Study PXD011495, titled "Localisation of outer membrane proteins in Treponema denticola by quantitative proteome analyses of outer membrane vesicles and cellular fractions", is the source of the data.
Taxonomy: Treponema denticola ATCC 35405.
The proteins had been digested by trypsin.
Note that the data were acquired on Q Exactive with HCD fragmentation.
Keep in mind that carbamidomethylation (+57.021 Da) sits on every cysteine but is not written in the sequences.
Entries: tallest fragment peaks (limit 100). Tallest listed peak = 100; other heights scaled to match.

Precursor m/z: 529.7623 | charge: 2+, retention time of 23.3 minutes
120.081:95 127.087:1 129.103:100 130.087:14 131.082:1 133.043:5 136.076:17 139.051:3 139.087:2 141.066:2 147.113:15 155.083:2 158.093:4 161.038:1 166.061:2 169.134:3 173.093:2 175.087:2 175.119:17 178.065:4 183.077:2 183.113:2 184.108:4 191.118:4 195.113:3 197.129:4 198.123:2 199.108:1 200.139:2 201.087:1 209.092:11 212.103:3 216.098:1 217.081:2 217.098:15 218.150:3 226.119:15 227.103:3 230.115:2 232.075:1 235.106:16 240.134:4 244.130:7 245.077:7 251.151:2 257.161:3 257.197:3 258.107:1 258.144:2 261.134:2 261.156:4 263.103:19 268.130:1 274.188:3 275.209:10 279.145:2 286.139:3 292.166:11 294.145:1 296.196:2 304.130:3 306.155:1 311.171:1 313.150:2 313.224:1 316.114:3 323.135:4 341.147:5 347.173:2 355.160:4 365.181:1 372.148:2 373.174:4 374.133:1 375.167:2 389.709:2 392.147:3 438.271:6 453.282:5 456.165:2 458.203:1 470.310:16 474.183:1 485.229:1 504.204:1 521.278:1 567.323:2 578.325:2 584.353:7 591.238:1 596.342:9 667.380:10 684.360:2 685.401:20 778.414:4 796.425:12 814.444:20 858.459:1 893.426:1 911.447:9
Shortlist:
  FDEAGTYKK - 0.99
Modifications: none
Molecular formula: C48H71N11O16
Backbone bonds with an ion: 7 of 8
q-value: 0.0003
From protein: TPR domain protein (TDE_1092, Q73NR0)
Location: 610-618
Neutral mass: 1057.510 Da
Order not fixed by the main ion series: G5-T6
Matched peaks: 129.10 y1-H2O; 120.08 imm. F; 263.10 b2; 136.08 imm. Y; 235.11 a2; 147.11 y1; 130.09 y1-NH3; 796.43 y7; 275.21 y2; 667.38 y6; 596.34 y5; 911.45 y8; 438.27 y3; 778.41 y7-H2O; 261.16 y4-H2O 2+; 257.20 y2-H2O; 316.11 int(DEA); 392.15 b3; 212.10 int(AGT-H2O); 230.12 int(AGT); 389.71 y7-H2O 2+; 578.33 y5-H2O; 258.11 int(EAG); 374.13 b3-H2O
Apparently also in the isolation window: DKETNPVVR (2+), giving 175.12 y1; 244.13 b2; 274.19 y2; 373.17 b3; 470.31 y4; 584.35 y5; 685.40 y6; 814.44 y7